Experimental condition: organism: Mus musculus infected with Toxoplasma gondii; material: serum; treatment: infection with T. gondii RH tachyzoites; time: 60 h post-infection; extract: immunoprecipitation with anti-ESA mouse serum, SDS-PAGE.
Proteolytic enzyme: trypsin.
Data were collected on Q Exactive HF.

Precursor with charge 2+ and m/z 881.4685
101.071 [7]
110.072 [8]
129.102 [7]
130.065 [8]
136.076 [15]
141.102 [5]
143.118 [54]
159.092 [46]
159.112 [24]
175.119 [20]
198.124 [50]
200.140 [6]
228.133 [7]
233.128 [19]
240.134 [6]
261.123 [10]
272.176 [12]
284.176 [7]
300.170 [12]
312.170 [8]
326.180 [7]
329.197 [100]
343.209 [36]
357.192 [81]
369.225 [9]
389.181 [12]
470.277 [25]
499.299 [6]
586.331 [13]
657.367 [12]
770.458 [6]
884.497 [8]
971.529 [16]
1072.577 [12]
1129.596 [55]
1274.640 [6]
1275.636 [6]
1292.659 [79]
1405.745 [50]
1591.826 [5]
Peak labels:
m/z 175.119: y1
m/z 343.209: y3
m/z 499.299: y5
m/z 586.331: y6
m/z 657.367: y7
m/z 770.458: y8
m/z 884.497: y9
m/z 971.529: y10
m/z 1072.577: y11
m/z 1129.596: y12
m/z 1292.659: y13
m/z 1405.745: y14
m/z 1591.826: y15
m/z 357.192: b2
m/z 470.277: b3
m/z 326.180: y3-NH3
m/z 1274.640: y13-H2O
m/z 1275.636: y13-NH3
m/z 143.118: a1
m/z 329.197: a2
m/z 200.140: int(NL-CO)
m/z 228.133: int(NL)
m/z 272.176: int(WI-CO)
m/z 300.170: int(WI)
m/z 136.076: Imm-Y
m/z 159.092: Imm-W
Top candidate: [+57.0215]-LWIYGTSNLASGVPAR
Assignment confidence: probable, 85%
Mods: carbamidomethylation on the N-terminus
Molecular formula: C80H124N22O23
Monoisotopic mass: 1760.9210 Da
Cleavages seen: 13 of 15
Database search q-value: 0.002
Observed mass: 1760.922 Da